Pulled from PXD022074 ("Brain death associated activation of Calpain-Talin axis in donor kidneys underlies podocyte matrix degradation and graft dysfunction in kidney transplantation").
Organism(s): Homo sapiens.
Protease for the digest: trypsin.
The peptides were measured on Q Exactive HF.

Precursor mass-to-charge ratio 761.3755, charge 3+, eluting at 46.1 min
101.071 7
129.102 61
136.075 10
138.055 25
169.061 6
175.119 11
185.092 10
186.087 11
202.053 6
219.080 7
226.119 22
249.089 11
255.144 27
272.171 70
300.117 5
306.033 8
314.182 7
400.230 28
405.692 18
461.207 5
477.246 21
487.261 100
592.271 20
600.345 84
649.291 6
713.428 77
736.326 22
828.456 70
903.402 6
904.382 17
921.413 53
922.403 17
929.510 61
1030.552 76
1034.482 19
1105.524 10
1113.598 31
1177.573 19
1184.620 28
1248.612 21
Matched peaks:
101.071 imm Q
136.075 imm Y
169.061 b2-NH3+
175.119 y1+
186.087 b2+
219.080 internal AM[Oxidation]
226.119 internal QP
249.089 internal M[Oxidation]T
255.144 y2-NH3+
272.171 y2+
314.182 b3+
400.230 y3+
461.207 b9++
477.246 b4+
487.261 y4+
592.271 b5+
600.345 y5+
649.291 b6+
713.428 y6+
736.326 b7+
828.456 y7+
903.402 b9-H2O+
904.382 b9-NH3+
921.413 b9+
929.510 y8+
1030.552 y9+
1034.482 b10+
1105.524 b11+
1177.573 y10+
1184.620 y11-CH4SO+
1248.612 y11+
Peptide candidates:
1) ANKYDGSGQIAM[Oxidation]TTN[Deamidated]LLSQPR	0.99
Monoisotopic mass: 2281.1009 Da
Precursor mass error: +1.7 ppm
Protein match: Low-density lipoprotein receptor-related protein 2 (LRP2, P98164)
Protein positions: 2618-2638
Protein's organism: Homo sapiens
Residues whose order the peaks leave open: A1-N2, G8-Q9